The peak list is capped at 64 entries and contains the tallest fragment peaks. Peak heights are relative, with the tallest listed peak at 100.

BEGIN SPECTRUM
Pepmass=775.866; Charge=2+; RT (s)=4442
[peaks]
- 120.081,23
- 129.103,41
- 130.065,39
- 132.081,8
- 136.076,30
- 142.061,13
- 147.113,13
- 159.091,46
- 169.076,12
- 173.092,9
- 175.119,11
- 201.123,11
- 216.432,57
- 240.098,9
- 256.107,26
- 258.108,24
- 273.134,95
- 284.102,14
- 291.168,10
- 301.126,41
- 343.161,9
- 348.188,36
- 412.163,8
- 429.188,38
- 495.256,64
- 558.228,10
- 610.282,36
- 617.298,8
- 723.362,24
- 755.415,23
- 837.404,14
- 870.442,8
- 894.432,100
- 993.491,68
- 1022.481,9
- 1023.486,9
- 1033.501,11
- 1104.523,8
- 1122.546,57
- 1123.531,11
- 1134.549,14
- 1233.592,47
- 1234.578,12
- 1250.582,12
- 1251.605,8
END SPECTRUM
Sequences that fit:
* NWQEVGNLDFGGSK | almost certain, 99%
PTMs: none | Chemical formula: C68H99N19O23 | Calculated mass: 1549.7161 Da | Explained intensity: 73% | Source protein: Sucrose-6-phosphate hydrolase (scrB, P13522) | Species: Streptococcus mutans
Fragment matches:
894.432 → y9
273.134 → a2
993.491 → y10
495.256 → y5
1122.546 → y11
1233.592 → y12-NH3
159.091 → W immonium
301.126 → b2
129.103 → y1-H2O
429.188 → b3
610.282 → y6
348.188 → y4
723.362 → y7
258.108 → internal QE
120.081 → F immonium
284.102 → b2-NH3
837.404 → y8
147.113 → y1
1250.582 → y12
558.228 → b4
291.168 → y3
343.161 → internal NLD
240.098 → internal QE-H2O
1104.523 → y11-H2O
617.298 → y12-NH3^2+
412.163 → b3-NH3

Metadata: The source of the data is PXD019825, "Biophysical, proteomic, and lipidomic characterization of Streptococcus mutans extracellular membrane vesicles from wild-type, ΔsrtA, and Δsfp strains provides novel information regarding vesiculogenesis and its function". The analysed material came from Streptococcus mutans serotype C. The sample: material: cytoplasmic membrane; medium: Terleckyj defined medium; genotype: srtA deletion. The digestion used trypsin. Run on Q Exactive HF.